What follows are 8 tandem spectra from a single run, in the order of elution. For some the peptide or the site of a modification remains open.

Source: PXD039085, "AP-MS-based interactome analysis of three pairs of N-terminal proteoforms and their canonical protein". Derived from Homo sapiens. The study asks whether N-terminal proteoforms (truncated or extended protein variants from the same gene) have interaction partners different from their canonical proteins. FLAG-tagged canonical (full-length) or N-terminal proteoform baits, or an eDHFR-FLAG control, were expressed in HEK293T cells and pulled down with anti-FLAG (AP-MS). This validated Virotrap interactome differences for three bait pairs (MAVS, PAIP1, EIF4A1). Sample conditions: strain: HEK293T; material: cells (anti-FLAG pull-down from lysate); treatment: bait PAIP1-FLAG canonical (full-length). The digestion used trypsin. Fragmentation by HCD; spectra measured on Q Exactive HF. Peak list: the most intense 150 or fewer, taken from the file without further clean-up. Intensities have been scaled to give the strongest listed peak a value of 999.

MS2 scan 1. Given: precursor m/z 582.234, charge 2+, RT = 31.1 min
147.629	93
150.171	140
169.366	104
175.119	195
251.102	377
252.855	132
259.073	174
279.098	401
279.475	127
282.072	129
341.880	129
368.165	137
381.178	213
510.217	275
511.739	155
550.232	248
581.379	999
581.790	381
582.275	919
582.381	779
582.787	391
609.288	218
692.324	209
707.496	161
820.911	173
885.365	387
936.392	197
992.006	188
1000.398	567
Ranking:
- YDEM[Oxidation]VESM[Oxidation]K (near certain, 99%)
Chemical formula: C47H74N10O20S2 | Theoretical neutral mass: 1162.4522 Da | Source protein: 14-3-3 protein epsilon (YWHAE, P62258) | Residues: 20-28 | Neutral mass: 1162.453 Da | Stretches of unproven order: E3-M4, S7-K9
Assignments:
- 251.102: a_2+
- 279.098: b_2+
- 381.178: y_3+
- 510.217: y_4+
- 550.232: parent-CH4SO++
- 609.288: y_5+
- 692.324: y_6-CH4SO+
- 885.365: y_7+
- 936.392: y_8-CH4SO+
- 1000.398: y_8+

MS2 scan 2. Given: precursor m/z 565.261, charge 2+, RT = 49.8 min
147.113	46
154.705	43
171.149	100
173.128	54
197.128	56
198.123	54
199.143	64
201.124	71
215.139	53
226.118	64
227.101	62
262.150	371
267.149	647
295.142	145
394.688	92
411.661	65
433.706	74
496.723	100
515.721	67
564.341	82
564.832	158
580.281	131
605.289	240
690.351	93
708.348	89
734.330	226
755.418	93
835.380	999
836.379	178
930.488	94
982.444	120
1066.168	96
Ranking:
- FFTEEVDSR (near certain, 99%)
Chemical formula: C50H72N12O18 | Theoretical neutral mass: 1128.5088 Da | Source protein: Complex I assembly factor ACAD9, mitochondrial (ACAD9, Q9H845) | Residues: 77-85 | Neutral mass: 1128.507 Da | Stretches of unproven order: E5-D7, S8-R9
Assignments:
- 262.150: y_2+
- 267.149: a_2+
- 295.142: b_2+
- 605.289: y_5+
- 734.330: y_6+
- 835.380: y_7+
- 836.379: y_7+ 13C
- 982.444: y_8+

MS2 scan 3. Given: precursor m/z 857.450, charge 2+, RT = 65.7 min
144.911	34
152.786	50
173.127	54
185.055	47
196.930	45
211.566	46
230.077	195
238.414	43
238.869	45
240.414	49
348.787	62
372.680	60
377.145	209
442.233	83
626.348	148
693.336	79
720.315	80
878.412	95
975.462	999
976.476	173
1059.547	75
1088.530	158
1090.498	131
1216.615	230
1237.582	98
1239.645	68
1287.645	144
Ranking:
- ALLEAGALPNAPNSYGR (very likely, 90%)
Chemical formula: C75H120N22O24 | Theoretical neutral mass: 1712.8846 Da | Source protein: Cyclin-dependent kinase inhibitor 2A (CDKN2A, P42771) | Residues: 30-46 | Neutral mass: 1712.885 Da | Stretches of unproven order: A1-E4, G6-A7, N10-A11, P12-R17
Assignments:
- 626.348: b_7+
- 693.336: y_6+
- 878.412: y_8+
- 975.462: y_9+
- 1088.530: y_10+
- 1216.615: y_12+
- 1287.645: y_13+

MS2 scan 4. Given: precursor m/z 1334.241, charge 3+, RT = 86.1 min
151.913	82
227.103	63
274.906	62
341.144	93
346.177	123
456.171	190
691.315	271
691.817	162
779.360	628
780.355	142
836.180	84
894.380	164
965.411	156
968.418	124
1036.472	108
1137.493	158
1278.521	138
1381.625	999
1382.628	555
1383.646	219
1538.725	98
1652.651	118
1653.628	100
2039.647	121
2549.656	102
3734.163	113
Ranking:
- EATPENDPNYFMNEPTFYTSDGVPFTAADPDYQEK (toss-up, 60%)
- anything else (toss-up, 40%)
Neutral mass: 3999.701 Da
Assignments:
- 227.103: internal-PE
- 341.144: internal-PEN
- 346.177: internal-PTF
- 456.171: internal-PEND
- 691.315: y_12++
- 691.817: y_12++ 13C
- 779.360: y_6+
- 894.380: y_7+
- 965.411: y_8+
- 1137.493: y_10+
- 1278.521: b_11+
- 1381.625: y_12+
- 1382.628: y_12+ 13C
- 1652.651: b_14+

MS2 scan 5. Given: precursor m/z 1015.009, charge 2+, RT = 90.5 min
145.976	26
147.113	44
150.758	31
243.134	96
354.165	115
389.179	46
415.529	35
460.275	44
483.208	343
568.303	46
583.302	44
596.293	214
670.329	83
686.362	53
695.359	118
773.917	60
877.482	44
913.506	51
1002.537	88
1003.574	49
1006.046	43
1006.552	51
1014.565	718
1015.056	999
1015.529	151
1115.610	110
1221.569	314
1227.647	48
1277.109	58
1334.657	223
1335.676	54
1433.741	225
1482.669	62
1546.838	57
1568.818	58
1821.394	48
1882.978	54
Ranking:
- [Gln->pyro-Glu]-QELEIVIGDEHISFTTSK (very likely, 90%)
Chemical formula: C90H141N21O32 | Theoretical neutral mass: 2028.0052 Da | Neutral mass: 2028.003 Da | Stretches of unproven order: Q1-L3, G8-I12, F14-S17
Assignments:
- 147.113: y_1+
- 243.134: internal-EL
- 354.165: b_3+
- 483.208: b_4+
- 583.302: y_5+
- 596.293: b_5+
- 670.329: y_6+
- 695.359: b_6+
- 773.917: y_14++
- 1221.569: y_11+
- 1334.657: y_12+
- 1433.741: y_13+

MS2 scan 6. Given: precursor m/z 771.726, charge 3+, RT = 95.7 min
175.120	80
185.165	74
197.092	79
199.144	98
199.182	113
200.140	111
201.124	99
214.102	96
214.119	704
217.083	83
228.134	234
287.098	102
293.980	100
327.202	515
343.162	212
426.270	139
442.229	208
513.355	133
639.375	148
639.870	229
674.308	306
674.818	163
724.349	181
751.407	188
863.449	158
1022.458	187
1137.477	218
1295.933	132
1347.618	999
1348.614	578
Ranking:
- VNLVVNLDVPLDWETYMHR (very likely, 90%)
Chemical formula: C105H161N27O30S | Theoretical neutral mass: 2312.1623 Da | Source protein: Probable ATP-dependent RNA helicase DDX20 (DDX20, Q9UHI6) | Residues: 378-396 | Neutral mass: 2312.156 Da | Stretches of unproven order: V1-N2, V5-N6, L7-V9, P10-L11, W13-H18
Assignments:
- 175.120: y_1+
- 197.092: b_2-NH3+
- 199.144: internal-VV
- 200.140: internal-NL-CO
- 214.119: b_2+
- 228.134: internal-NL
- 327.202: b_3+
- 343.162: internal-NLD
- 426.270: b_4+
- 442.229: internal-VNLD
- 639.375: b_6+
- 674.308: y_10++
- 1022.458: y_7+
- 1137.477: y_8+
- 1347.618: y_10+
- 1348.614: y_10+ 13C

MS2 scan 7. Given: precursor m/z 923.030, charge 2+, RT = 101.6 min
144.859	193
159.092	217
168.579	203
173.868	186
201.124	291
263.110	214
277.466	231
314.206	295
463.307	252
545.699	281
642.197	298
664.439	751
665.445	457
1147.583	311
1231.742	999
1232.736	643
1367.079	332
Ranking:
- TVLWNPEDLIPLPIPK (very likely, 90%)
Chemical formula: C89H141N19O23 | Theoretical neutral mass: 1844.0448 Da | Source protein: Zinc finger CCCH domain-containing protein 4 (ZC3H4, Q9UPT8) | Residues: 976-991 | Neutral mass: 1844.045 Da | Stretches of unproven order: T1-V2, W4-N5, P6-I10, P11-K16
Assignments:
- 159.092: imm. W
- 201.124: b_2+
- 314.206: b_3+
- 664.439: y_6+
- 665.445: y_6+ 13C
- 1231.742: y_11+
- 1232.736: y_11+ 13C

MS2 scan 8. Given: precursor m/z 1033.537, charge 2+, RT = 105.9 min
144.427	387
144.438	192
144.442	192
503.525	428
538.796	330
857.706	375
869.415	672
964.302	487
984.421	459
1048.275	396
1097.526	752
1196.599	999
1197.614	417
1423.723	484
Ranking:
- GFDPLLNLVLDGTIEYMR (toss-up, 60%)
- anything else (toss-up, 40%)
Neutral mass: 2065.059 Da
Assignments:
- 869.415: y_7+
- 1097.526: y_9+
- 1196.599: y_10+
- 1423.723: y_12+